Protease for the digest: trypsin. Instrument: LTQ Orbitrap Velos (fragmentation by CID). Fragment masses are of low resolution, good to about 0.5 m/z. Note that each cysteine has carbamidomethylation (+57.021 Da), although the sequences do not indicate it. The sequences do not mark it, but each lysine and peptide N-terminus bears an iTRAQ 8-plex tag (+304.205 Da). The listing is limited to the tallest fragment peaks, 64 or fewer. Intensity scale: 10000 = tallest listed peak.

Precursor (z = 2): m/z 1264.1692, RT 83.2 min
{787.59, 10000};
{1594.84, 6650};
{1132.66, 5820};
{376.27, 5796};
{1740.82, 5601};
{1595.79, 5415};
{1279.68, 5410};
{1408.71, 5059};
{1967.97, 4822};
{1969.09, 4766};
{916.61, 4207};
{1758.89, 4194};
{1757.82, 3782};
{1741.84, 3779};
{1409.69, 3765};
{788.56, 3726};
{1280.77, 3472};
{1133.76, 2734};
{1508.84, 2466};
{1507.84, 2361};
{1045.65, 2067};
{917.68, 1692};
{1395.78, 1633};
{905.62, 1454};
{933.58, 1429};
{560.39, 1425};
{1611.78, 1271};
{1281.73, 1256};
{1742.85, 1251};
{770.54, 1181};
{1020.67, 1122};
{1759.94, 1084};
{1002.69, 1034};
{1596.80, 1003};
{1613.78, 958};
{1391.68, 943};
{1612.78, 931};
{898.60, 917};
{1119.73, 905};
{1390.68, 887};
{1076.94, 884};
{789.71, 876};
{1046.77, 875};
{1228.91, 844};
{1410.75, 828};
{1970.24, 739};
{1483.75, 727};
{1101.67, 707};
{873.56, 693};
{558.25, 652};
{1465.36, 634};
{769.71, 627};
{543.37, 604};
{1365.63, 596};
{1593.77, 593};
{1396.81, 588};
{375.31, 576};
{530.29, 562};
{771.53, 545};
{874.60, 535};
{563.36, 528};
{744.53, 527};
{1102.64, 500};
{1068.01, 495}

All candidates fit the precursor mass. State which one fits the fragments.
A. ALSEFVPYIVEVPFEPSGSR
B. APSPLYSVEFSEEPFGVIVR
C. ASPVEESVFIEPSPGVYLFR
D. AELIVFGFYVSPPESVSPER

B; APSPLYSVEFSEEPFGVIVR. b and y ions matched to peaks: 3 for A, 21 for B, 6 for C and 3 for D.

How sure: very strong, 99%
Identified fragments: y7 787.59 | y14 1594.84 | y10 1132.66 | b1 376.27 | b13 1740.82 | y14 isotope 1595.79 | y11 1279.68 | y12 1408.71 | y17 1967.97 | y17 isotope 1969.09 | y8 916.61 | y15 isotope 1758.89 | y15 1757.82 | b13 isotope 1741.84 | y12 isotope 1409.69 | y7 isotope 788.56 | y11 isotope 1280.77 | y10 isotope 1133.76 | y13 isotope 1508.84 | y13 1507.84 | y9 1045.65 | y8 isotope 917.68 | b10 1395.78 | a6 905.62 | b6 933.58 | b3 560.39 | b12 1611.78 | b5 770.54 | b7 1020.67 | b7-H2O 1002.69 | y12-NH3 1391.68 | b12 isotope 1612.78 | y8-H2O 898.60 | b8 1119.73 | y12-H2O 1390.68 | y19++ 1076.94 | y9 isotope 1046.77 | b8-H2O 1101.67 | y5 543.37 | b12-H2O 1593.77 | b10 isotope 1396.81 | b5 isotope 771.53